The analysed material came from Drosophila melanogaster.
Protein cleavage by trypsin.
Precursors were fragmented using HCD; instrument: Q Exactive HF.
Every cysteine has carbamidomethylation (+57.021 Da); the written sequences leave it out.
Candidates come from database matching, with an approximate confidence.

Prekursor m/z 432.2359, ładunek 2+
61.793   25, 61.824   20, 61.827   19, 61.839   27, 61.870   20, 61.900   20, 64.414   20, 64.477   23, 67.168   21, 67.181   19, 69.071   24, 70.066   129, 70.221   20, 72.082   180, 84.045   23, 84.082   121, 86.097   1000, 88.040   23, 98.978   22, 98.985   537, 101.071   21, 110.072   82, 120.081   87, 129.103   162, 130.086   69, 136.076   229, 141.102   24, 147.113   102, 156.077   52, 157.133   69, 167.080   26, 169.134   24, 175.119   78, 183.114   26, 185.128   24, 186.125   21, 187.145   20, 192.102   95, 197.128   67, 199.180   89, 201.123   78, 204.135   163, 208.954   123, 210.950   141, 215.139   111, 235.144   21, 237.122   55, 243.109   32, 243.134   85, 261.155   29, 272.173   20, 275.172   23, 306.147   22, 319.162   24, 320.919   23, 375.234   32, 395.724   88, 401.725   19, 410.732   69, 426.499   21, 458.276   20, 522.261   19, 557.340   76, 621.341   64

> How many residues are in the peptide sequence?
The peptide is 7 residues long.

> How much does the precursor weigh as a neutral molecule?
862.457 Da, found by subtracting 1.00728 from the m/z and multiplying the difference by 2.

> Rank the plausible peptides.
LEVM(+15.99)LSR, probability 95%

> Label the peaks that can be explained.
72.082: imm. V, 84.045: imm. E-H2O, 86.097: imm. L/I, 175.119: y1, 215.139: a2, 243.134: b2, 375.234: y3, 522.261: y4, 557.340: y5-CH4SO, 621.341: y5

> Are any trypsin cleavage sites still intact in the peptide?
None were missed.

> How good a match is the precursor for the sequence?
Compared with the calculated m/z (432.2364), the error amounts to -1.1 ppm.

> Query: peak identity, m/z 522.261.
That's y4 at m/z 522.261, in other words the last 4 residues (MLSR), charge 1+.

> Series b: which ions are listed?
b2.